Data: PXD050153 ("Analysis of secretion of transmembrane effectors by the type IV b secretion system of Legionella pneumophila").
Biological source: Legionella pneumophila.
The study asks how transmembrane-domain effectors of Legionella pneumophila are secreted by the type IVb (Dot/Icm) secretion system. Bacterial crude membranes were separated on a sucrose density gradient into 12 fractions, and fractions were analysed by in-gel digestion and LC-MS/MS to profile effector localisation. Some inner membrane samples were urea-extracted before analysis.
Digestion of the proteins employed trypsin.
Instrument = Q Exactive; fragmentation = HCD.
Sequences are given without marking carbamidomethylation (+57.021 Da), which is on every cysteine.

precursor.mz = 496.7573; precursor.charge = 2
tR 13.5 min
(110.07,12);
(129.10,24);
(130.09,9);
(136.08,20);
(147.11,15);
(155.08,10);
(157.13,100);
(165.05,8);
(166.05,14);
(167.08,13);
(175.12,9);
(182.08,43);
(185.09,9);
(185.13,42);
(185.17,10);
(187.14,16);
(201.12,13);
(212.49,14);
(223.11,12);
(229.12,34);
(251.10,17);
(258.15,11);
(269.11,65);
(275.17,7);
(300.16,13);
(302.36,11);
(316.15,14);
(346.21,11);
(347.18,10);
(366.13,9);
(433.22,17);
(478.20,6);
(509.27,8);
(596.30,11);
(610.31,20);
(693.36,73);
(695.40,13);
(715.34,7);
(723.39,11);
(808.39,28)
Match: ALDPSYAQK
Match confidence: 0.99
Calculated mass: 991.4975 Da
Error: +2.6 ppm
Share of listed intensity explained: 61%
Bonds covered: 7 of 8
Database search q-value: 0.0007
Organism: Legionella pneumophila
Assignments: 147.11 -> y1, 275.17 -> y2, 346.21 -> y3, 509.27 -> y4, 596.30 -> y5, 693.36 -> y6, 347.18 -> y6²⁺, 808.39 -> y7, 185.13 -> b2, 300.16 -> b3, 129.10 -> y1-H2O, 130.09 -> y1-NH3, 258.15 -> y2-NH3, 157.13 -> a2, 167.08 -> internal-PS-H2O, 185.09 -> internal-PS, 201.12 -> internal-LD-CO, 223.11 -> internal-SY-CO, 229.12 -> internal-LD, 251.10 -> internal-SY, 136.08 -> imm Y